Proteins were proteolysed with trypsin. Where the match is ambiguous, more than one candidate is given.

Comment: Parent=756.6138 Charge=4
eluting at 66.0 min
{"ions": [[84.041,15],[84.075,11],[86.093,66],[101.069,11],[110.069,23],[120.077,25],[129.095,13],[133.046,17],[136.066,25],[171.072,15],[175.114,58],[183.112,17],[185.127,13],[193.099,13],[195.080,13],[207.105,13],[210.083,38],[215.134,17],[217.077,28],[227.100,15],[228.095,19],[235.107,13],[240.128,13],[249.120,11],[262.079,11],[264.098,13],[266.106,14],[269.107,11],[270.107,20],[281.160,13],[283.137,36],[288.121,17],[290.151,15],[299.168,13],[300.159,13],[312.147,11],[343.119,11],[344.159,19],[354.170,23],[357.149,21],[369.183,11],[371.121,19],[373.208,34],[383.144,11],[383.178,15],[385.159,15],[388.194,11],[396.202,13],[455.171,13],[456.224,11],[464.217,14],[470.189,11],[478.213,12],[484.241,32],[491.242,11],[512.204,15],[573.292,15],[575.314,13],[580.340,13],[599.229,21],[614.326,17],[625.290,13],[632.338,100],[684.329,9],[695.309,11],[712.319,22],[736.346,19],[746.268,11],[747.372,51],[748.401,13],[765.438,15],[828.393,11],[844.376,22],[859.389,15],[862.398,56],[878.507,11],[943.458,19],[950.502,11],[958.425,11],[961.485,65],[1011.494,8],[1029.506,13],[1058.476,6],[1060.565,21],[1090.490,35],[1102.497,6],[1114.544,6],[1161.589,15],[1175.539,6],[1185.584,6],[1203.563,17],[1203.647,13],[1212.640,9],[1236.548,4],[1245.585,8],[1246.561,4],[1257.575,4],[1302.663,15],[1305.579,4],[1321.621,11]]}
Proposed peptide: GTSVFSGHMGELVASELC(cam)TVVDDGTIADR (90%)
Chemical formula: C126H203N35O47S2
Precursor mass error: +8.2 ppm
Order taken from the database: G1-E11, A14-L17, T25-A27
Annotation: immonium H = 110.07; immonium C(cam) = 133.05; y1 = 175.11; b3-H2O = 228.10; ASE internal = 288.12; y2 = 290.15; GEL internal = 300.16; y3-NH3 = 344.16; HMGE internal = 455.17; y5 = 575.31; y6-H2O = 614.33; y6 = 632.34; y7 = 747.37; y8-H2O = 844.38; y8 = 862.40; y9-H2O = 943.46; y9 = 961.49; y10 = 1060.57; b11 = 1090.49; y11 = 1161.59; y22-H2O²⁺ = 1185.58; b12 = 1203.56; y24-H2O²⁺ = 1257.58; b13 = 1302.66; y12 = 1321.62